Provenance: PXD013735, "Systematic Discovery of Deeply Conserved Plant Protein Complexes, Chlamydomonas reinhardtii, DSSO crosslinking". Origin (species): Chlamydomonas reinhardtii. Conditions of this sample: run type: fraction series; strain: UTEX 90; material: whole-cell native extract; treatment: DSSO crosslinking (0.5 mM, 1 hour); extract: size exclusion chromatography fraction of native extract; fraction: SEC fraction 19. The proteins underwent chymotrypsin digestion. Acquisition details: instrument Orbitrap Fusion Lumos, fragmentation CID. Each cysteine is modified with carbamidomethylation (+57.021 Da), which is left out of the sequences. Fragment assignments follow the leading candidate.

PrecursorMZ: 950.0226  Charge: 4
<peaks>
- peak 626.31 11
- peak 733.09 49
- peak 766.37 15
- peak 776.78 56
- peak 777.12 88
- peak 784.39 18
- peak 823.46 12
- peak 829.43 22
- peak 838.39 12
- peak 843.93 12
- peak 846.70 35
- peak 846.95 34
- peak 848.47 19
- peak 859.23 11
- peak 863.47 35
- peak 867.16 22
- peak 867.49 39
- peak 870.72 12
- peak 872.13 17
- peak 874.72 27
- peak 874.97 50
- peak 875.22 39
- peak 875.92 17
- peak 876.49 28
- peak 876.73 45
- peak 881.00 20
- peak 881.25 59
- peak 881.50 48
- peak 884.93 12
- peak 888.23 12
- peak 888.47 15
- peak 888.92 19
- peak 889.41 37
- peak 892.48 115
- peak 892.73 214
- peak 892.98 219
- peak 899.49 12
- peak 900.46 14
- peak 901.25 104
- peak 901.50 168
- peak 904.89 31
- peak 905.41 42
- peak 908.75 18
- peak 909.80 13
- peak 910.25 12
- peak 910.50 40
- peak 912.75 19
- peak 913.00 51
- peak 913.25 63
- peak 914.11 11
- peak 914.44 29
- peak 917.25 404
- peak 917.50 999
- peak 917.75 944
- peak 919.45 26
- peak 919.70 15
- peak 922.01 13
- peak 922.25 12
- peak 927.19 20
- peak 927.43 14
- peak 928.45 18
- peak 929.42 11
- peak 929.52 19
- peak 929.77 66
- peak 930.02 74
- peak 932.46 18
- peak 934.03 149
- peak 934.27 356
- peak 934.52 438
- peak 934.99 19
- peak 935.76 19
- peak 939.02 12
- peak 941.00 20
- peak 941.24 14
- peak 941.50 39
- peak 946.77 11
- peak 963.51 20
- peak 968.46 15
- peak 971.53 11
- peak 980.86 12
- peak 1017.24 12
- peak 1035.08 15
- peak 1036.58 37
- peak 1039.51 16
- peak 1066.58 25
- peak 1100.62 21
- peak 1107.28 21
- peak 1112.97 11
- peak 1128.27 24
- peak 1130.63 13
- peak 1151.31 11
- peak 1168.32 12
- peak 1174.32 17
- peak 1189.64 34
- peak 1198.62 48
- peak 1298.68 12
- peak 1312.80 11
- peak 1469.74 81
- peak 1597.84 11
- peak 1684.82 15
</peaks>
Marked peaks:
ion	m/z
y12	1312.80
y19²⁺	1036.58
y20²⁺ +K	1100.62
y21³⁺ +K	776.78
y24³⁺ +VGD	867.16
y33³⁺	1174.32
y33⁴⁺	881.00
b11	1198.62
b14 +VGD	1469.74
b15 +K	1597.84
b16²⁺ +K	863.47
b18²⁺ +AE	963.51
b31³⁺	1128.27
b33³⁺ +LA	1189.64
b24-NH3²⁺	1298.68
p-CH4SO⁴⁺	934.03
y21³⁺+i	777.12
y24³⁺+i	867.49
y33⁴⁺+i	881.25
y33⁴⁺+2i	881.50
p-CH4SO⁴⁺+i	934.27
p-CH4SO⁴⁺+2i	934.52
First choice: FEANGVPRVVEVGDKKAEQVM[Oxidation]GKKAVREKADLAVL (prob. 90%)
Molecular formula: C166H282N48O51S; Explained intensity: 26%; Backbone bonds with an ion: 9 of 34; From protein: Uncharacterized protein (CHLRE_06g258700v5, A0A2K3DMK8); Species: Chlamydomonas reinhardtii